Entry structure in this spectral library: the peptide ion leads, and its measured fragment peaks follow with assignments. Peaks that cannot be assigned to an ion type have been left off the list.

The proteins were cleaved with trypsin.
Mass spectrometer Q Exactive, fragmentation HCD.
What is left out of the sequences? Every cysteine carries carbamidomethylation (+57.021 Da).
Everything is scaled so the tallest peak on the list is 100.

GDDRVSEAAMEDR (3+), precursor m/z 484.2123
> 550.230/100 [y4]
> 621.270/81 [y5]
> 759.332/65 [b7]
> 419.191/62 [y3]
> 830.364/60 [b8]
> 175.120/54 [y1]
> 290.147/36 [y2]
> 901.406/28 [b9]
> 692.302/23 [y6]
> 630.292/9 [b6]
> 444.185/8 [b4]
> 802.374/8 [a8]
> 543.259/8 [b5]
> 639.800/8 [y11++]
> 275.620/7 [y4++]
> 173.057/6 [b2]
> 217.083/5 [internal SE]
> 158.093/5 [y1-NH3]
P(correct): 99%